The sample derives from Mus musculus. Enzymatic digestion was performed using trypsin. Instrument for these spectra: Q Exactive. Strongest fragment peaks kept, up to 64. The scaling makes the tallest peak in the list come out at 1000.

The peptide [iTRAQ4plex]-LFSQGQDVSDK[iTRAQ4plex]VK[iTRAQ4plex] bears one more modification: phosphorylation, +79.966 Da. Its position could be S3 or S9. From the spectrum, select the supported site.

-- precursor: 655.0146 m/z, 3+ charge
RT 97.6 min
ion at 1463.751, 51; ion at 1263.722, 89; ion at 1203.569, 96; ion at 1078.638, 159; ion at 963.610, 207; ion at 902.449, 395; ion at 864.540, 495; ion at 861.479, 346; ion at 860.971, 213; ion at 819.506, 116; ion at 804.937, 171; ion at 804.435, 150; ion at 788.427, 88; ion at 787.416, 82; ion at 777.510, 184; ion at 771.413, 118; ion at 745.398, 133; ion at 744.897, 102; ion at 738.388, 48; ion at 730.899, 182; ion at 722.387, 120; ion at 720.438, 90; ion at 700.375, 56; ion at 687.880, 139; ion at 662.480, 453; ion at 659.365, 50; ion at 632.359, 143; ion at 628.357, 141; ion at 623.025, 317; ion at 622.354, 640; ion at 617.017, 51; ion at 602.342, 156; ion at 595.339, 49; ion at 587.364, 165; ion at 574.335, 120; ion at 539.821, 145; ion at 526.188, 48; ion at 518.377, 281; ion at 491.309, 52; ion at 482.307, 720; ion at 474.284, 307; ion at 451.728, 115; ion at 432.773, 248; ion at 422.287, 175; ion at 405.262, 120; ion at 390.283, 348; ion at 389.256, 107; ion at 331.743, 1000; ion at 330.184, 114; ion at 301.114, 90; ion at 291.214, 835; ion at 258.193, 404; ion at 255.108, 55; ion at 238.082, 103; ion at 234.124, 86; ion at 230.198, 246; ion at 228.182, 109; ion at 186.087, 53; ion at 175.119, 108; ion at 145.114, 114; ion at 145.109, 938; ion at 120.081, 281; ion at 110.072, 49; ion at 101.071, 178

S3 fits y5++ at 432.773, y6++ at 482.307 and y5 at 864.540; the alternative, S9, fails to. The residue carrying it is S3: [iTRAQ4plex]-LFS[Phospho]QGQDVSDK[iTRAQ4plex]VK[iTRAQ4plex].

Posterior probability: 99%
Peak labels: 101.071 (Imm-Q), 120.081 (Imm-F), 145.109 (tag ion), 186.087 (int. QG), 230.198 (a1), 258.193 (b1), 291.214 (y1), 301.114 (int. GQD), 331.743 (y3++), 389.256 (y4++), 390.283 (y2), 405.262 (b2), 432.773 (y5++), 474.284 (b3-H3PO4), 482.307 (y6++), 539.821 (y7++), 574.335 (int. VSDK[iTRAQ4plex]), 595.339 (y8-NH3++), 602.342 (b4-H3PO4), 622.354 (precursor-H3PO4+++), 632.359 (y9++), 659.365 (b5-H3PO4), 662.480 (y3), 687.880 (y10-NH3++), 730.899 (y11-H3PO4++), 738.388 (b11-H3PO4++), 777.510 (y4), 787.416 (b6-H3PO4), 804.435 (y12-H3PO4++), 804.937 (y12-H3PO4++ 13C), 864.540 (y5), 902.449 (b7-H3PO4), 963.610 (y6), 1078.638 (y7), 1203.569 (b10-H3PO4), 1263.722 (y9)